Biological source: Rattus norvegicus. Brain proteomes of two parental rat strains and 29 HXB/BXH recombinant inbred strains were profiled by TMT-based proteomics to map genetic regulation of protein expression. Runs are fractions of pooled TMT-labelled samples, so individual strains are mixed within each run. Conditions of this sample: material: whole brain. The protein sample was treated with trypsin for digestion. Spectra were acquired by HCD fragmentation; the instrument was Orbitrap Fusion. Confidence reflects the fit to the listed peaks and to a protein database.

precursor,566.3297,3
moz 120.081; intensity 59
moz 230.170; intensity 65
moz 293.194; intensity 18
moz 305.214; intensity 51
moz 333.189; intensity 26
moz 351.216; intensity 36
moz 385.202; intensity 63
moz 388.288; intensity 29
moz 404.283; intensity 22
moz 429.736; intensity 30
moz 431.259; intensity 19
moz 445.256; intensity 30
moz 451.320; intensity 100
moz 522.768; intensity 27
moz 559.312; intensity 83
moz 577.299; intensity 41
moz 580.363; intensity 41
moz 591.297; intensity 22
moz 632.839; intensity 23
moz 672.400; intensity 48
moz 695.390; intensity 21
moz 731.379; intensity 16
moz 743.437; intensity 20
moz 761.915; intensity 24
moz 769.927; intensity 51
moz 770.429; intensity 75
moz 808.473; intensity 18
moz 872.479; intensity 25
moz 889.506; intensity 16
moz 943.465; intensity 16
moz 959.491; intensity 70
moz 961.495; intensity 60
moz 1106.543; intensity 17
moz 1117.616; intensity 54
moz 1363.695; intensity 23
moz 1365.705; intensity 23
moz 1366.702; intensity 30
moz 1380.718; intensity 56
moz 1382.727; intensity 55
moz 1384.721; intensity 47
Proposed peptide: (+304.21)-VREAELDEK(+304.21), high, 99%
Calculated mass: 1695.9652 Da; Precursor mass error: +1.2 ppm; Intensity explained: 34%; Bond coverage: 5 of 8; Source protein: Ankyrin 2 (Ank2, A0A0G2KAS9); Species: Rattus norvegicus; Measured neutral mass: 1695.967 Da; Order taken from the database: R2-E5
Annotation:
ion	m/z
y1	451.320
b7++	559.312
b7	1117.616
intact tag	305.214
b3-NH3	672.400
y2	580.363
b5++	445.256
b5-NH3	872.479
b1	404.283
y3	695.390
b4-NH3	743.437
y4	808.473
b5	889.506